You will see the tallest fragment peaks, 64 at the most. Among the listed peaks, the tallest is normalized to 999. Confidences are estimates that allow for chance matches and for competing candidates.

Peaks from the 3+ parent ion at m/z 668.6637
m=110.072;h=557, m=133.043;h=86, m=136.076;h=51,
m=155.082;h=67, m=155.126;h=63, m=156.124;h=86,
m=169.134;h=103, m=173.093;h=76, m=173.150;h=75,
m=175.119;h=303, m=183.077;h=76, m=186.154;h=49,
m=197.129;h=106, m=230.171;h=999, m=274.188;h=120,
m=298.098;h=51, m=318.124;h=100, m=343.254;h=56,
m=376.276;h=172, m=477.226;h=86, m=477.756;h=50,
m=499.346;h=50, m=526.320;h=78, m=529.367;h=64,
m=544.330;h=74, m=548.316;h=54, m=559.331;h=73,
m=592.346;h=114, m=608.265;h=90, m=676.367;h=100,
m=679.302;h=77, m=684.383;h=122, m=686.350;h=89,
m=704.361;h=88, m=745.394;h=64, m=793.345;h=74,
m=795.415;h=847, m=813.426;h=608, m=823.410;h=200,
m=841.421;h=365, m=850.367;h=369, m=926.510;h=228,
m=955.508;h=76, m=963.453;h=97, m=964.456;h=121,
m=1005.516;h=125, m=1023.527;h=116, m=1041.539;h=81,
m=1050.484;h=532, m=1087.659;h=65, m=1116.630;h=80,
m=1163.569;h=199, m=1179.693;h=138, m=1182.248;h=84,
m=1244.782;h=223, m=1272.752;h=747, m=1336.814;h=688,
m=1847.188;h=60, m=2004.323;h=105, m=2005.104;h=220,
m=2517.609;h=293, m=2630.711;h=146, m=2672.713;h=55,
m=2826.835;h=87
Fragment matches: whole tag 230.171 | a5 813.426 | imm. H 110.072 | y10 1050.484 | y8 850.367 | b5 841.421 | y1 175.119 | b5-H2O 823.410 | y11 1163.569 | b7-H2O 1023.527 | y2-NH3 318.124 | a4 676.367 | y9 963.453 | y5 608.265 | b4-H2O 686.350 | b4 704.361 | y4 477.226 | imm. C(cam) 133.043 | b7 1041.539 | b3-H2O 526.320 | y6 679.302 | y7 793.345 | b3 544.330 | b6++ 477.756
What it could be:
#1 EGK(+229.16)C(+57.02)HLSLGNAMAAC(+57.02)R: near certain, 99%
PTMs: a TMT 6/10/11-plex tag on K3, carbamidomethylation on C4 and carbamidomethylation on C15; Chemical formula: C78[13C]4H139N26[15N]O25S3; Calculated mass: 2002.9702 Da; Precursor mass error: -0.5 ppm; Share of listed intensity explained: 47%; Bond coverage: 11 of 15; From protein: DnaJ homolog subfamily C member 7 (DNAJC7, Q99615); Position in protein: 102-117

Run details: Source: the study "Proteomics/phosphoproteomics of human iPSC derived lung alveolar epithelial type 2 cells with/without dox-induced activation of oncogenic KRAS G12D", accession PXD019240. Material from Homo sapiens was analysed. Human iPSC-derived alveolar epithelial type 2 cells (iAEC2s) engineered with a doxycycline-inducible oncogenic KRAS G12D cassette were used to model the earliest events of lung adenocarcinoma initiation. Dox-exposed and vehicle-exposed cells were compared by TMT-labelled deep proteomics and phosphoproteomics; all eight samples were pooled in one TMT set, so every run holds both conditions. Sample details: strain: iPSC line with NKX2-1 GFP and SFTPC tdTomato reporters; material: iPSC-derived alveolar epithelial type 2 cells; genotype: doxycycline-inducible KRAS G12D in AAVS1; extract: whole proteome; tmt mix: doxycycline vs vehicle. Peptides were generated by digestion with trypsin. Instrument used: Q Exactive HF-X. These are deconvoluted peaks, so an ion of higher charge, the precursor included, can appear at its 1+ m/z.